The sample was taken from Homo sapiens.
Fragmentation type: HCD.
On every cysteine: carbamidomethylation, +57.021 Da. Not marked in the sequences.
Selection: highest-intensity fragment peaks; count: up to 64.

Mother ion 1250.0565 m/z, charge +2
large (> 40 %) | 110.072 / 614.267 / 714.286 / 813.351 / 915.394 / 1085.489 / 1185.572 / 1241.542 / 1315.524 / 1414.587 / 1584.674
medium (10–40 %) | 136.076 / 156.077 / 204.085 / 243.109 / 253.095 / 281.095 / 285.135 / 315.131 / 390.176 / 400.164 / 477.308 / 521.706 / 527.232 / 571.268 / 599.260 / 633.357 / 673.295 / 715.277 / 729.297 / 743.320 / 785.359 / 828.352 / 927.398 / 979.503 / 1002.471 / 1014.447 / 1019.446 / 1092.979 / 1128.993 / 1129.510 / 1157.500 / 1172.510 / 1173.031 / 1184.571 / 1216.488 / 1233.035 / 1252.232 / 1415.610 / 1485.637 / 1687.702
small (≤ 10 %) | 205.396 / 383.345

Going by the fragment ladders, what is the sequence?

The neutral mass is 2498.098 Da for the 2+ precursor at m/z 1250.0565.

Series: y; read from: C-terminus; start: water plus a proton (19.018):
y1 156.077: +137.059 = H
y2 243.109: +87.032 = S
y3 390.176: +147.067 = F
y4 527.232: +137.056 = H
y5 614.267: +87.035 = S
y6 729.297: +115.030 = D
y7 828.352: +99.055 = V
y8 915.394: +87.042 = S
y9 1014.447: +99.053 = V
y10 1085.489: +71.042 = A
y11 1184.571: +99.082 = V
The gap from the last y ion to the whole peptide (MH+) is 1314.53, which corresponds to an unresolved gap

Starting from a proton (1.007), the b series reads from the N-terminus:
b(n) 315.131: +314.124 = a gap that may be Q + W (this step gives no order)
b(n) 599.260: +284.129 = a gap that may be F + H (this step gives no order)
b(n) 714.286: +115.026 = D
b(n) 813.351: +99.065 = V
b(n) 927.398: +114.047 = N
b(n) 1216.488: +289.090 = a gap that may be C(+57.02) + E (this step gives no order)

b 1216.488 plus y 1184.571 differs from the neutral mass plus two protons by 99.05 = V

Reading, N- to C-terminus: <gap 314.124><gap 284.129>DVN<gap 289.090>VVAVSVDSHFSH (unresolved stretches are given as masses).

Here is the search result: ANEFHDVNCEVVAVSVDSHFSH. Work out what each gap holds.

- ANE: calculated 314.123, observed 314.124
- FH: calculated 284.127, observed 284.129
- C(cam)E: calculated 289.073, observed 289.090
The whole peptide comes to 2498.092 Da, against 2498.098 measured.

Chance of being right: 99%
Peak assignments:
110.07,imm H
156.08,y1
243.11,y2
285.14,internal FH
315.13,b3
390.18,y3
527.23,y4
599.26,b5
614.27,y5
714.29,b6
729.30,y6
743.32,b13++
785.36,a7
813.35,b7
828.35,y7
915.39,y8
927.40,b8
1014.45,y9
1019.45,y18++
1085.49,y10
1092.98,y19++
1128.99,b20++
1157.50,y20++
1172.51,b21++
1184.57,y11
1216.49,b10
1241.54,precursor-NH3++
1315.52,b11
1414.59,b12
1485.64,b13